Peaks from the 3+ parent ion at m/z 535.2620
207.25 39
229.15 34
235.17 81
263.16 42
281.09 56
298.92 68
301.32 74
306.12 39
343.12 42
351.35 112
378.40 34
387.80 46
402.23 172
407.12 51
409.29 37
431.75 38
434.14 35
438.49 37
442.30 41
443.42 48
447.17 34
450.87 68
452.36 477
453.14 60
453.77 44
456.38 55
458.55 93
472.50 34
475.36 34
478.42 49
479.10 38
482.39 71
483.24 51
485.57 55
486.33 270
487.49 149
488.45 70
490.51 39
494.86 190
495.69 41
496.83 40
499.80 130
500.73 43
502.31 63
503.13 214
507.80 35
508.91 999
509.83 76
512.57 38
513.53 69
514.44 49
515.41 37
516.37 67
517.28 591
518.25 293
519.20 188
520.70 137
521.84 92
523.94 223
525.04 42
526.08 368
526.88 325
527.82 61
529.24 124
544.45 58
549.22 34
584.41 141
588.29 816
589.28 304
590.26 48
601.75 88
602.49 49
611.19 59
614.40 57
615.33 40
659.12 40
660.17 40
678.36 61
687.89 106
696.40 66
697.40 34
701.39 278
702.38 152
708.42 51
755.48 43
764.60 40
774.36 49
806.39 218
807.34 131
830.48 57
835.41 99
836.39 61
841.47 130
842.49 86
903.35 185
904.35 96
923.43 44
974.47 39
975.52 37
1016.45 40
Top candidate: TKHDEYEIADNLR
ID confidence: 99%
Mods: none
Formula: C68H106N20O25
Monoisotopic mass: 1602.7638 Da
Backbone bonds with an ion: 7 of 12
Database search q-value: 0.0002
Source protein: Glutamate decarboxylase (KP509_34G036400, A0A8T2QKI9)
Neutral mass: 1602.764 Da
Residues whose order the peaks leave open: T1-K2, H3-E5, N11-R13
Peak assignments: b8++ at 508.91, y5 at 588.29, y4 at 517.28, b7++ at 452.36, y5 isotope at 589.28, y6 at 701.39, b7 at 903.35, y3 at 402.23, y6 isotope at 702.38, b8-H2O++ at 499.80, p-H2O+++ at 529.24, y6++ at 351.35, y11++ at 687.89, b7 isotope at 904.35, b10++ at 601.75, b5 at 611.19, y7 at 830.48, b6 at 774.36, b8 at 1016.45

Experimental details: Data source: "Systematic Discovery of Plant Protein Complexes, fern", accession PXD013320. Species of origin: Ceratopteris richardii. Recorded for this sample: run type: fraction series; material: frond extract; extract: native extract, size exclusion chromatography. Peptides were produced with trypsin as the protease. Spectra from Orbitrap Fusion. MS2 resolution: low (0.5 m/z tolerance).